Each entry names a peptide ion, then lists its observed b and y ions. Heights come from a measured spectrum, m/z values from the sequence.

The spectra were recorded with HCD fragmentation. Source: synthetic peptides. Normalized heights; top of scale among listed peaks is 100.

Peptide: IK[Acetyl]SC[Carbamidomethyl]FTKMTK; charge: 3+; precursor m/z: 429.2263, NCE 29
147.113 40 y1
248.160 23 y2
284.197 27 b2
371.229 7 b3
378.210 2 y6^2
379.201 24 y3
458.225 16 y7^2
501.741 60 y8^2
507.296 22 y4
531.260 7 b4
586.794 100 y9^2
608.344 29 y5
755.412 40 y6
915.443 22 y7
1002.475 20 y8

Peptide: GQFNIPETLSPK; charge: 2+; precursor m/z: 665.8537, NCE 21
186.087 22 b2
244.166 5 y2
331.198 8 y3
333.156 7 b3
447.199 6 b4
545.329 1 y5
560.283 34 b5
573.314 12 y10^2
657.336 15 b6
674.372 1 y6
771.425 100 y7
884.509 9 y8
998.552 17 y9
1000.510 3 b9
1087.542 2 b10
1145.620 22 y10

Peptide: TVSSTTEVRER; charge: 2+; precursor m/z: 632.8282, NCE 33
175.119 75 y1
201.123 95 b2
288.155 21 b3
304.162 16 y2
489.254 25 y8^2
532.770 100 y9^2
559.331 42 y4
582.304 35 y10^2
688.374 14 y5
789.421 16 y6
961.495 25 b9
977.501 25 y8
1064.533 98 y9
1090.537 25 b10

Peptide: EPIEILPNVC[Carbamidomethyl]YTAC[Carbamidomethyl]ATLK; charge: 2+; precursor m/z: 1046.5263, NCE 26
147.113 2 y1
260.197 1 y2
340.187 11 b3
361.245 4 y3
432.282 2 y4
469.229 15 b4
582.313 39 b5
592.312 4 y5
663.349 4 y6
695.397 51 b6
699.331 15 y12^2
755.873 9 y13^2
764.397 4 y7
927.460 4 y8
1005.562 2 b9
1087.491 14 y9
1186.559 4 y10
1397.655 100 y12
1510.739 18 y13
1623.823 4 y14

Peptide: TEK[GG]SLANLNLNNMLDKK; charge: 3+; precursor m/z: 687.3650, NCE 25
147.113 12 y1
231.098 20 b2
275.208 16 y2
473.235 30 b3
486.261 8 b8^2
488.268 6 y8^2
543.283 6 b9^2
545.290 7 y9^2
601.832 12 y10^2
658.853 11 y11^2
673.352 8 b5
694.372 21 y12^2
744.389 11 b6
748.402 7 y6
750.914 19 y13^2
779.388 15 b13^2
794.430 100 y14^2
858.432 15 b7
862.445 27 y7
893.444 6 b15^2
915.499 94 y15^2
971.516 9 b8
975.529 13 y8
1089.572 13 y9

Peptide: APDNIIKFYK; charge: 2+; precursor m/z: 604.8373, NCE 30
147.113 12 y1
169.097 12 b2
284.124 23 b3
310.176 8 y2
457.245 13 y3
463.279 2 y7^2
520.792 1 y8^2
569.319 100 y9^2
752.430 3 b7
899.499 2 b8
925.551 20 y7
1040.578 42 y8
1062.562 3 b9
1137.630 5 y9

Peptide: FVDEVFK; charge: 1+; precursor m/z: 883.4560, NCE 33
147.113 14 y1
247.144 33 b2
294.181 57 y2
362.171 44 b3
393.250 26 y3
491.214 100 b4
522.292 19 y4
590.282 22 b5
637.319 24 y5
736.388 4 y6
737.350 3 b6

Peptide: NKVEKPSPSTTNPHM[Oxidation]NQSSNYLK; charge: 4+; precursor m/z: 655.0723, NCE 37
147.113 100 y1
243.145 57 b2
260.197 51 y2
342.214 65 b3
423.260 18 y3
471.256 32 b4
537.303 10 y4
585.312 9 b11^2
612.284 12 y16^3
619.285 25 y10^2
624.335 21 y5
636.307 35 b17^3
642.333 10 b12^2
667.812 34 y11^2
711.367 40 y6
759.359 15 y20^3
783.436 19 b7
824.392 13 b22^3
825.881 10 y14^2
839.426 22 y7
869.397 22 y15^2
917.923 31 y16^2
953.469 44 y8
961.439 13 y17^2
1009.965 24 y18^2
1098.011 15 b20^2
1100.504 28 y9
1237.563 9 y10
1334.616 13 y11

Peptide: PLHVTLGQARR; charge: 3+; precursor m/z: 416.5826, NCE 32
175.119 31 y1
211.144 6 b2
265.662 1 y4^2
294.172 3 y5^2
348.203 9 b3
350.714 7 y6^2
401.238 57 y7^2
447.271 1 b4
450.772 100 y8^2
519.302 82 y9^2
530.316 2 y4
548.319 1 b5
575.844 28 y10^2
587.337 8 y5
801.469 11 y7
900.537 4 y8